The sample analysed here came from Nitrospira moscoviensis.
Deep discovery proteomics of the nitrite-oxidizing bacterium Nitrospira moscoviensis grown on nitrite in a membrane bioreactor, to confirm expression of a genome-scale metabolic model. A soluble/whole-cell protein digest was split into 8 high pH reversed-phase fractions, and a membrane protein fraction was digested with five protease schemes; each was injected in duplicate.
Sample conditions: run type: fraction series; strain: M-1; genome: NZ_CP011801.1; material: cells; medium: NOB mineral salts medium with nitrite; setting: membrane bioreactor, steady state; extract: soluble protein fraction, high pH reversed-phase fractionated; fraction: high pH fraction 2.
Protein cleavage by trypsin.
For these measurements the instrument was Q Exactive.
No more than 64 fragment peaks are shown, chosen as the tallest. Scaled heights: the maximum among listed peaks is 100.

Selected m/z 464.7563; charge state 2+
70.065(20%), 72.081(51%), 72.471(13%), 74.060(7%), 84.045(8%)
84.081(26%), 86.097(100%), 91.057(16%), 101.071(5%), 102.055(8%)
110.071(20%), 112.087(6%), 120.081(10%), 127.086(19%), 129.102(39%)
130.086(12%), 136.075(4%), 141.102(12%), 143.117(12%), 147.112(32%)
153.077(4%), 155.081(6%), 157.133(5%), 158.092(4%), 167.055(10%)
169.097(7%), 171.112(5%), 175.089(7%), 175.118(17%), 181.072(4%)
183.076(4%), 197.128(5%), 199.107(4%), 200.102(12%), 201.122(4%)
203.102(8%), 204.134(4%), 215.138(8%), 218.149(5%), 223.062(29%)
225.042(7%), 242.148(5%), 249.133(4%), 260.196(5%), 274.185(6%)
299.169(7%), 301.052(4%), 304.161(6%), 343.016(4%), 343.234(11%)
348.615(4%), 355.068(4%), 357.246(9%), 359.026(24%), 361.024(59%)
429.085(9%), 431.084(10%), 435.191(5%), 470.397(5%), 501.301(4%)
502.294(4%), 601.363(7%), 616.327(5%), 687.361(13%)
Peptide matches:
1. AGLADGTPVK (0.99)
Modified residues: none; Calculated mass: 927.5025 Da; Error: -4.8 ppm; Intensity explained: 42%; Bonds covered: 5 of 9; Protein: Putative Membrane-fusion protein of multidrug efflux transporter (NITMOv2_2502, A0A0K2GD92); Location: 359-368; Neutral mass: 927.498 Da
Annotation: [(147.112, "y1 +K"), (343.234, "y3 +PV"), (501.301, "y5 +GT"), (616.327, "y6 +D"), (687.361, "y7 +A"), (242.148, "b3 +AGL"), (129.102, "y1-H2O"), (130.086, "y1-NH3"), (101.071, "a2"), (70.065, "Imm-P"), (72.081, "Imm-V"), (74.060, "Imm-T"), (84.081, "Imm-K-NH3"), (86.097, "Imm-L/I")]